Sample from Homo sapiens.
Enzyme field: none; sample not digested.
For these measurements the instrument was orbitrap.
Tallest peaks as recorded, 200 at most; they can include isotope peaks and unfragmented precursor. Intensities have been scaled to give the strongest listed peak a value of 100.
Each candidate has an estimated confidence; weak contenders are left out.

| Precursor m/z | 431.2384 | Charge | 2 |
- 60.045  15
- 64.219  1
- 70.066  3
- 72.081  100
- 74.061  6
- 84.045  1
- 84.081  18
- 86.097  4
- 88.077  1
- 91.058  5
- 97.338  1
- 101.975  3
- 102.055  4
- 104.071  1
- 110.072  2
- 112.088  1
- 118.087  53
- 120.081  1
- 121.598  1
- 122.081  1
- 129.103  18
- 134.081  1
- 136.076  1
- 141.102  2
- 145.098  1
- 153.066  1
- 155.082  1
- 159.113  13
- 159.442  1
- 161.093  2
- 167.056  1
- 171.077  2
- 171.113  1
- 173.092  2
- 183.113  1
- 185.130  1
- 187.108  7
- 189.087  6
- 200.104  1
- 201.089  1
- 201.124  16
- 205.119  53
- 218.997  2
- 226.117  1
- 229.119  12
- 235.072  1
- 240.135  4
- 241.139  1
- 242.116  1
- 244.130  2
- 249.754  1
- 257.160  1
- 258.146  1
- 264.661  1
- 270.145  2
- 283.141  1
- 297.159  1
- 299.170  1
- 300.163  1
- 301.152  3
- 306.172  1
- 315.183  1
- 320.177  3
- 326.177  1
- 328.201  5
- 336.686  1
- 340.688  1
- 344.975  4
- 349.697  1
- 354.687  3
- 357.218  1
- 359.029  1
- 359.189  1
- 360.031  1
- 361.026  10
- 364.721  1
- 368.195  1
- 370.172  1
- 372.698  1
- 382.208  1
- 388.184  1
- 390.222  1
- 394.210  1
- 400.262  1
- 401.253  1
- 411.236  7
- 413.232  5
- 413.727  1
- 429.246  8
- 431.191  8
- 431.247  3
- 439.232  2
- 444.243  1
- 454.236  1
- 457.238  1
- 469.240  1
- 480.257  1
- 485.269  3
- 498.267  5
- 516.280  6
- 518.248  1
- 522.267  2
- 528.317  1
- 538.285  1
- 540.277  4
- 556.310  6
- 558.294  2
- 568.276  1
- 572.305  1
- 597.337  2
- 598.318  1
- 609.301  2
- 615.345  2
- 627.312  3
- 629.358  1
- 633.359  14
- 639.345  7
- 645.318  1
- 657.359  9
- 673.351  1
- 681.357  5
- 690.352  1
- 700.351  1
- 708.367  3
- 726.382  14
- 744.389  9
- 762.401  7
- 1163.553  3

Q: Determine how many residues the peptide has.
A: Its length is 9 residues.

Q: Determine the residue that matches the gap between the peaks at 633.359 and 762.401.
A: The gap amounts to 129.042; the matching residue is glutamate (E) at residue mass 129.043.

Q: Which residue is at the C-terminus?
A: V = valine.

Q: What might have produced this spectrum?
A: VEKGAATSV (99%)

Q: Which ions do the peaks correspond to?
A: 60.045 [immonium S]; 72.081 [immonium V]; 74.061 [immonium T]; 84.045 [immonium E-H2O]; 84.081 [immonium K-NH3]; 102.055 [immonium E]; 118.087 [y1]; 145.098 [AT-CO internal]; 155.082 [AT-H2O internal]; 161.093 [TS-CO internal]; 171.077 [TS-H2O internal]; 173.092 [AT internal]; 187.108 [y2-H2O]; 189.087 [TS internal]; 200.104 [GAA internal]; 201.124 [a2]; 205.119 [y2]; 226.117 [AAT-H2O internal]; 229.119 [b2]; 240.135 [EK-H2O internal]; 241.139 [EK-H2O internal 13C]; 244.130 [AAT internal]; 257.160 [KGA internal]; 258.146 [EK internal]; 270.145 [b6-NH3++]; 301.152 [GAAT internal]; 320.177 [b7-H2O++]; 328.201 [KGAA internal]; 357.218 [b3]; 372.698 [b8++]; 485.269 [b5]; 528.317 [a6]; 556.310 [b6]; 615.345 [y7-H2O]; 633.359 [y7]; 639.345 [b7-H2O]; 657.359 [b7]; 726.382 [b8-H2O]; 744.389 [b8]; 762.401 [y8]

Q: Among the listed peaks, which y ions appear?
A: y1, y2, y7 and y8.